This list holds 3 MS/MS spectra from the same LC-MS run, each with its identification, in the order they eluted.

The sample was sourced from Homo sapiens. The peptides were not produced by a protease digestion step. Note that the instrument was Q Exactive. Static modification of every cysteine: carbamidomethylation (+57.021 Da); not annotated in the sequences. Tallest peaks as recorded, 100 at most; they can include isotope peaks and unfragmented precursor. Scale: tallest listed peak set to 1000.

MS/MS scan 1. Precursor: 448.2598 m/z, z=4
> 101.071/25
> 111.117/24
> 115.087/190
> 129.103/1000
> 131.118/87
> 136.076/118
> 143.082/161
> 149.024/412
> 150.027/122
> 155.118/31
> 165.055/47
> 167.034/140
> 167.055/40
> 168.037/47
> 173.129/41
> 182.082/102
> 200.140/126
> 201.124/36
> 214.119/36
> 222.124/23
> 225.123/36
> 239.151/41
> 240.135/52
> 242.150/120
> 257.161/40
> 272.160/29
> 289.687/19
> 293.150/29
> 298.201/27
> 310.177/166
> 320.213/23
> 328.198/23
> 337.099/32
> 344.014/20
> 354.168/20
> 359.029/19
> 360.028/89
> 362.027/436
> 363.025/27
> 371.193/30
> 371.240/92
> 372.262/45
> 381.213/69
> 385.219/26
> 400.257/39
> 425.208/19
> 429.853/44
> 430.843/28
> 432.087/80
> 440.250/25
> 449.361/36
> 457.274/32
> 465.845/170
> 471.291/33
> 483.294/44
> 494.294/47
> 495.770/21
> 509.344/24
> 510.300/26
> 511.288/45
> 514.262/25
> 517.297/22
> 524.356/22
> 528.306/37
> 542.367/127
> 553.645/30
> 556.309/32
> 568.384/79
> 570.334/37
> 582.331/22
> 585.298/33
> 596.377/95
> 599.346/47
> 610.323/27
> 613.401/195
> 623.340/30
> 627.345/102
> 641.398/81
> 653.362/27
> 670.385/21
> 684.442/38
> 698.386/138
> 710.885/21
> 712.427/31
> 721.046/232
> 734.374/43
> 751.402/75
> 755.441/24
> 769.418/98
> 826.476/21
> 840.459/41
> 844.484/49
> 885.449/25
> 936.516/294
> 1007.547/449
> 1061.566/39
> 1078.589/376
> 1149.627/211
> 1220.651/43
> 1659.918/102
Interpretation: LQKSLAAAAGKQELAKY
Certainty: secure
Alternatives: none
PTMs: none; Calculated monoisotopic mass: 1789.0098 Da; Precursor error: +0.2 ppm; Share of listed intensity explained: 36%; Backbone bonds with an ion: 15 of 16; Observed mass: 1789.010 Da
Identified fragments: immonium Q at 101.071; immonium Y at 136.076; y1 at 182.082; internal-AAA at 214.119; b2-NH3 at 225.123; b2 at 242.150; internal-AGK at 257.161; internal-SLA at 272.160; y2-NH3 at 293.150; y2 at 310.177; internal-AAGK at 328.198; internal-QEL at 371.193; y3 at 381.213; internal-AGKQ at 385.219; internal-KSLA at 400.257; y7(2+) at 440.250; b4 at 457.274; y4 at 494.294; y9-NH3(2+) at 495.770; a6 at 613.401; y5 at 623.340; b6 at 641.398; a7 at 684.442; y14(2+) at 710.885; b7 at 712.427; y6-NH3 at 734.374; y6 at 751.402; y8 at 936.516; y9 at 1007.547; y10-NH3 at 1061.566; y10 at 1078.589; y11 at 1149.627; y12 at 1220.651; y16-NH3 at 1659.918

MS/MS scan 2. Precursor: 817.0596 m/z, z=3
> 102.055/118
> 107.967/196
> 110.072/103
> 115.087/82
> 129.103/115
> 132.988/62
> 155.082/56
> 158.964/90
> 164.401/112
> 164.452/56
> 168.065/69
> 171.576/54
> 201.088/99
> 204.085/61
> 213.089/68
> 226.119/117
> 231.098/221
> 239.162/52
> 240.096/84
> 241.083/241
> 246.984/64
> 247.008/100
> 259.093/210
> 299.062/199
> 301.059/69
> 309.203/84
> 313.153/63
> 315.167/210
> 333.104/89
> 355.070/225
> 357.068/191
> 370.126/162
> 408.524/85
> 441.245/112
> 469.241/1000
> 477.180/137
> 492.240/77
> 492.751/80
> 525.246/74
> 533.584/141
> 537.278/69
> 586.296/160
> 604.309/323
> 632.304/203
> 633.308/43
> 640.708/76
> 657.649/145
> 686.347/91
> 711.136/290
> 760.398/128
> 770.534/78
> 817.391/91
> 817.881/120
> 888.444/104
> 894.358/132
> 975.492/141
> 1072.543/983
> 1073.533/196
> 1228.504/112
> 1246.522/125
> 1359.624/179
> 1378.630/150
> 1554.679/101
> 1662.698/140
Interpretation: EEEATNTHPPASLPSQKYPGPQA
Certainty: probable
Alternatives: none
PTMs: none; Calculated monoisotopic mass: 2448.1557 Da; Precursor error: +0.5 ppm; Share of listed intensity explained: 50%; Backbone bonds with an ion: 7 of 22; Observed mass: 2448.157 Da
Identified fragments: a1 at 102.055; immonium H at 110.072; internal-PG at 155.082; y2-NH3 at 201.088; internal-PQ at 226.119; a2 at 231.098; b2-H2O at 241.083; b2 at 259.093; internal-PSQ at 313.153; y3 at 315.167; b3-H2O at 370.126; internal-PSQK at 441.245; y5 at 469.241; internal-PSQKY at 604.309; y6 at 632.304; y6 isotope at 633.308; y7 at 760.398; b8-H2O at 894.358; y9 at 975.492; y10 at 1072.543; b13-H2O at 1359.624

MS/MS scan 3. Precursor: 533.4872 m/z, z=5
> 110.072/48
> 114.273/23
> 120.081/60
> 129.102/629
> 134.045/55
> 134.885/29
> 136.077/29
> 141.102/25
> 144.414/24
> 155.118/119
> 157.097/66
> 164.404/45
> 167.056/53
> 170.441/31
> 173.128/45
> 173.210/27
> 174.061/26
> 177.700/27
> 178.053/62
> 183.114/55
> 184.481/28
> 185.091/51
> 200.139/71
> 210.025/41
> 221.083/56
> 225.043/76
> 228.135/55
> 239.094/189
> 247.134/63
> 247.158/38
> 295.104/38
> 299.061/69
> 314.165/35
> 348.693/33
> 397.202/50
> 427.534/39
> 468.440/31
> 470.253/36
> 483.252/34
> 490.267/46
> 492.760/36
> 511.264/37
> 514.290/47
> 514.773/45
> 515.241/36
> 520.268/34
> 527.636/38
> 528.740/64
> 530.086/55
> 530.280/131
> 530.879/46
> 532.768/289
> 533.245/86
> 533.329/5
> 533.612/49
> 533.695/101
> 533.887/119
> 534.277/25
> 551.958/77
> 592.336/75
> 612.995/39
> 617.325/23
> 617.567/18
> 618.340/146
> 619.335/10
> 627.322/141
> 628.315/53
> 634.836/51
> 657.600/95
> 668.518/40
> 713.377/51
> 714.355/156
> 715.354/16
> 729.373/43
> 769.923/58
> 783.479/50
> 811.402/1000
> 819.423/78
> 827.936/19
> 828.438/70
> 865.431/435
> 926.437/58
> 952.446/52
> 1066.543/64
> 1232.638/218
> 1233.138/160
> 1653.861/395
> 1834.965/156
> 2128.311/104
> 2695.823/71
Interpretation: KAPSGRMSIVKNLQNLDPSHRISD
Certainty: probable
Alternatives: none
PTMs: none; Calculated monoisotopic mass: 2662.3973 Da; Precursor error: +0.9 ppm; Share of listed intensity explained: 31%; Backbone bonds with an ion: 9 of 23; Observed mass: 2662.400 Da
Identified fragments: immonium H at 110.072; y1 at 134.045; b2-NH3 at 183.114; b2 at 200.139; y5(2+) at 314.165; y7-H2O(2+) at 397.202; y4 at 490.267; y9-H2O(2+) at 511.264; b10(2+) at 514.290; y9(2+) at 520.268; prec-NH3(5+) at 530.086; b17(3+) at 618.340; y5 at 627.322; y6 at 714.355; y6 isotope at 715.354; y7 at 811.402; y8 at 926.437; y22(2+) at 1232.638; y22(2+) isotope at 1233.138